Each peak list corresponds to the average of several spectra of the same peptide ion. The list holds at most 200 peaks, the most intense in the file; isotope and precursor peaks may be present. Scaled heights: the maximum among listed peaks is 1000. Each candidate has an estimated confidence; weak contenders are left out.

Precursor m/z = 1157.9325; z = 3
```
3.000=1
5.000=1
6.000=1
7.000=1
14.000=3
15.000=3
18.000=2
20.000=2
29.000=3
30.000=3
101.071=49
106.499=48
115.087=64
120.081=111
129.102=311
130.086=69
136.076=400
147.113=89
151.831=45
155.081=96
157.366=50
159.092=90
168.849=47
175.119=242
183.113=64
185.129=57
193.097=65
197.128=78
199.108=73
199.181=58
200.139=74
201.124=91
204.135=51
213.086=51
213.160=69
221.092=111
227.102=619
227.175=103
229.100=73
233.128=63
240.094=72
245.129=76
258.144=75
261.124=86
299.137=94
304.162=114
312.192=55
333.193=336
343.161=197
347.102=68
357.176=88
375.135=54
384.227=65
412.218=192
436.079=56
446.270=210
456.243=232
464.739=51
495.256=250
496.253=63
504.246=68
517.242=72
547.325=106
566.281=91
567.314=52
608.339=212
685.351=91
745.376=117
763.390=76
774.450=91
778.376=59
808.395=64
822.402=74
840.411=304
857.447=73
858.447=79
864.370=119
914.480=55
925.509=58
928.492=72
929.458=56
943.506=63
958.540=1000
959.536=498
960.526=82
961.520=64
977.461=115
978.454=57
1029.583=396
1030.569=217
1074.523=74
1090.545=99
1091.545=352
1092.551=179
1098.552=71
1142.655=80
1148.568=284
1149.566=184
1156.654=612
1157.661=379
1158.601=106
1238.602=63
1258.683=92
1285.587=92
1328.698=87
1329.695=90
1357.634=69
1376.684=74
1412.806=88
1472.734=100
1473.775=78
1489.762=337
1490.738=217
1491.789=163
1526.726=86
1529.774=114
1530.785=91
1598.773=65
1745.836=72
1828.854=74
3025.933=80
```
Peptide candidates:
#1 KASQNTLNAYGPMLPELLGGSADLAPSN[Deamidated]LTIWK | almost certain
Calculated mass: 3470.7756 Da
Bond coverage: 18 of 32
Organism: Escherichia coli
Interpreted peaks:
147.113 → y1+
333.193 → y2+
446.270 → y3+
547.325 → y4+
1030.569 → y9+
1258.683 → y11+
1329.695 → y12+
1473.775 → y14+
943.506 → y18++
200.139 → b2+
857.447 → b8+
928.492 → b9+
464.739 → b9++
1091.545 → b10+
1148.568 → b11+
1376.684 → b13+
1489.762 → b14+
745.376 → b14++
858.447 → b16++
1828.854 → b17+
129.102 → y1-H2O+
130.086 → y1-NH3+
183.113 → b2-NH3+
199.108 → b4-H2O++
840.411 → b8-NH3+
456.243 → b9-NH3++
1074.523 → b10-NH3+
566.281 → b11-NH3++
1472.734 → b14-NH3+
1098.552 → b22-H2O++
567.314 → int(PELLGG)
101.071 → Imm-Q
136.076 → Imm-Y
159.092 → Imm-W
1092.551 → b10+ isotope
1149.566 → b11+ isotope

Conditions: Organism of origin: Escherichia coli. The fragments were produced by HCD.